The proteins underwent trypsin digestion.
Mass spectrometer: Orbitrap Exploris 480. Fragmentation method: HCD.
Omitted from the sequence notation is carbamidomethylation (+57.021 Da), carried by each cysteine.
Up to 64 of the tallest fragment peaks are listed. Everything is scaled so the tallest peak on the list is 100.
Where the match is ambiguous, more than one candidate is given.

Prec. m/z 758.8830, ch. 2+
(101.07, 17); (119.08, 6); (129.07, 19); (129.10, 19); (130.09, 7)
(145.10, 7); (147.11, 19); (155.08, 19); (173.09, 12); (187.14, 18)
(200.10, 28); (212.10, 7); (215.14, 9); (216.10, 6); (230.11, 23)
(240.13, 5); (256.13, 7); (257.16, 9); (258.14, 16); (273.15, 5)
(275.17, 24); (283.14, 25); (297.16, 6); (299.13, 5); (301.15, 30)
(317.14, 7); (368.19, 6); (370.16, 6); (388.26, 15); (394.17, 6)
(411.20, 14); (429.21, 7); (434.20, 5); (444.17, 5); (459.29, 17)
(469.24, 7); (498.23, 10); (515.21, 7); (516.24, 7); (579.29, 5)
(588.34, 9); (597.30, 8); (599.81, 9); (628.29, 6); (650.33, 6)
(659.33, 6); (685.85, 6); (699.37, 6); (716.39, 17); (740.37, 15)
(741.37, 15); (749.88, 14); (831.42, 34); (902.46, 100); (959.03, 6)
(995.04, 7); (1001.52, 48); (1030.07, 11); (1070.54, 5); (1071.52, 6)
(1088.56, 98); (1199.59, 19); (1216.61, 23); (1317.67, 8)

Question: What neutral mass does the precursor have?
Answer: It comes to 1515.751 Da, via (m/z − 1.00728) × 2.

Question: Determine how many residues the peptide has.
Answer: A total of 15 residues.

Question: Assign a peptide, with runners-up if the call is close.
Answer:
* GAATQSVADQEAIQK | confident, 99%

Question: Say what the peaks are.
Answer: a2 = 101.07, b2 = 129.07, y1-18 = 129.10, y1-17 = 130.09, internal AT-28 = 145.10, y1 = 147.11, internal AT-18 = 155.08, internal AT = 173.09, b3 = 200.10, internal TQ-18 = 212.10, internal QS = 216.10, internal TQ = 230.11, y2-18 = 257.16, y2-17 = 258.14, a4 = 273.15, y2 = 275.17, b4-18 = 283.14, internal TQS-18 = 299.13, b4 = 301.15, internal TQS = 317.14, y3 = 388.26, b5-18 = 411.20, b5 = 429.21, internal ADQE = 444.17, y4 = 459.29, b6-18 = 498.23, b6 = 516.24, b7-18 = 597.30, y11-18^2 = 599.81, y12-18^2 = 650.33, y12^2 = 659.33, y13-18^2 = 685.85, y6-17 = 699.37, y6 = 716.39, parent-18^2 = 749.88, y7 = 831.42, y8 = 902.46, y9 = 1001.52, y10-18 = 1070.54, y10-17 = 1071.52, y10 = 1088.56, y11-17 = 1199.59, y11 = 1216.61, y12 = 1317.67